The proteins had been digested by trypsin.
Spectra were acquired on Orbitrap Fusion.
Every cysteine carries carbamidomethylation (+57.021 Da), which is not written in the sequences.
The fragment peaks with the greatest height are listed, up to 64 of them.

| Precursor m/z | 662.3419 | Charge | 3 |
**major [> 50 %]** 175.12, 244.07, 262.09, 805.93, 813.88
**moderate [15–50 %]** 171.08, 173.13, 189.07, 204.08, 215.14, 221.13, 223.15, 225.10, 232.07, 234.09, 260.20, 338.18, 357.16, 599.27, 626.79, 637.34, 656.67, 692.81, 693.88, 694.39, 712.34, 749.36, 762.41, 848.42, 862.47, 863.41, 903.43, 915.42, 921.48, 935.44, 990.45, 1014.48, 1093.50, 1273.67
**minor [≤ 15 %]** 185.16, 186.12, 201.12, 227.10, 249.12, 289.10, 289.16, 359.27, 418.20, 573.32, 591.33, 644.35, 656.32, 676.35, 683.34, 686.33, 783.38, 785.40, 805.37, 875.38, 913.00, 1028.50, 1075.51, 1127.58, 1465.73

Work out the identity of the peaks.
260.20 → y2
359.27 → y3
1273.67 → y12
637.34 → y12++
693.88 → y13++
762.41 → y14++
805.93 → y15++
862.47 → y16++
913.00 → y17++
262.09 → b2
599.27 → b5
712.34 → b6
783.38 → b7
692.81 → b13++
749.36 → b14++
813.88 → b15++
863.41 → b16++
244.07 → b2-H2O
357.16 → b3-H2O
626.79 → b12-NH3++
805.37 → b15-NH3++
234.09 → a2
656.67 → precursor-NH3+++
173.13 → LS-CO internal
201.12 → LS internal
215.14 → TL internal
225.10 → SH internal
338.18 → LSH internal

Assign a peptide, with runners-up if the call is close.
CTLSHIAASGRDDIEVIK (confidence 99%)

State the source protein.
Glyceraldehyde-3-phosphate dehydrogenase, type I (gap-3, Q5LRD1, Ruegeria pomeroyi), residues 16 to 33.